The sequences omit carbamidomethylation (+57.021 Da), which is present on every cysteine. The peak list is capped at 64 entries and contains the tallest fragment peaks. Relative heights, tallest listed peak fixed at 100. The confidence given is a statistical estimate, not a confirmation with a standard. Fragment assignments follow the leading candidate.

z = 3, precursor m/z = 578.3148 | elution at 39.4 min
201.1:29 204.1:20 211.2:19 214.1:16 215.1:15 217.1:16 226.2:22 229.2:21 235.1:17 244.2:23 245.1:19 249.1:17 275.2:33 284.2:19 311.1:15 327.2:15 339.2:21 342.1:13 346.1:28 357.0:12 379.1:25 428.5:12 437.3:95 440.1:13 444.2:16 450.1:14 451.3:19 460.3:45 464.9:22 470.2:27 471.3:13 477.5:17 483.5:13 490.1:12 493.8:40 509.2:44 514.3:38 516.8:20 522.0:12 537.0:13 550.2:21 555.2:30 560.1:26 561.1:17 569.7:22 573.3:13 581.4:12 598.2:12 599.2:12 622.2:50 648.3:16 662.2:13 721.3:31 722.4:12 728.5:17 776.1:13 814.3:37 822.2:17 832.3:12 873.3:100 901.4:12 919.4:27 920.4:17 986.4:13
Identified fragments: [(622.2, "y6+"), (460.3, "y9++"), (509.2, "y5+"), (814.3, "b7+"), (275.2, "y3+"), (721.3, "y7+"), (346.1, "y4+"), (470.2, "b4+"), (919.4, "y9+"), (204.1, "y2+"), (920.4, "y9+ 13C"), (598.2, "b5+"), (357.0, "b3+"), (722.4, "y7+ 13C")]
Interpretation: KMPLQTDPTVLYAAGK (prob. 99%)
Modified residues: none
Chemical formula: C78H129N19O23S
Theoretical neutral mass: 1731.9229 Da
Error: -0.2 ppm
Explained intensity: 27%
Bond coverage: 10 of 15
Organism: Bacillus subtilis
Measured neutral mass: 1731.923 Da

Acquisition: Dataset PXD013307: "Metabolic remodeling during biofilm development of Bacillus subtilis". The sample originates from Bacillus subtilis subsp. subtilis NCIB 3610 = ATCC 6051 = DSM 10. The sample: strain: NCIB 3610; material: pellicle biofilm cells; time: 32 h. Proteins were proteolysed with trypsin. Peptides were fragmented with HCD. Expect fragment mass errors of up to 0.5 m/z.